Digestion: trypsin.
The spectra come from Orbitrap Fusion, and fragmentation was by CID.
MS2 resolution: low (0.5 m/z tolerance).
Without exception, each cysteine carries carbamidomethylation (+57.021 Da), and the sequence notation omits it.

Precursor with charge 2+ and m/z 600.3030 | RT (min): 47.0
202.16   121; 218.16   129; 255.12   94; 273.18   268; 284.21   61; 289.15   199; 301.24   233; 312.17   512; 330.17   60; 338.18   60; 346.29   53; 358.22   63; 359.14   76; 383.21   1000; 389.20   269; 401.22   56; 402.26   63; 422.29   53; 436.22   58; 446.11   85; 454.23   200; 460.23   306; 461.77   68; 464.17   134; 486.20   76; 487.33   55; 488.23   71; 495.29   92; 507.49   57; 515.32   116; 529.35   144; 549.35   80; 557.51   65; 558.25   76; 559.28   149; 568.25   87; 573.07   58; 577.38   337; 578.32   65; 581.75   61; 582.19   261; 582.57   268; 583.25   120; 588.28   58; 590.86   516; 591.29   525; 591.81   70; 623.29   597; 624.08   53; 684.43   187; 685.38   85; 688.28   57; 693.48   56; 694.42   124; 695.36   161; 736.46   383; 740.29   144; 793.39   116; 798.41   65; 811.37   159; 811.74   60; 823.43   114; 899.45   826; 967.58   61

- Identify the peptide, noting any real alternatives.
  SGGVYLYANQK
Assignment confidence: 99%

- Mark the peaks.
  389.20 is y3, 460.23 is y4, 623.29 is y5, 312.17 is y5++, 736.46 is y6, 899.45 is y7, 202.16 is b3, 301.24 is b4, 464.17 is b5, 577.38 is b6, 740.29 is b7, 811.37 is b8, 446.11 is b5-H2O, 559.28 is b6-H2O, 793.39 is b8-H2O, 273.18 is a4, 436.22 is a5, 549.35 is a6, 591.29 is p-H2O++, 578.32 is b6 iso1

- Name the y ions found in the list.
  y3, y4, y5, y6 and y7.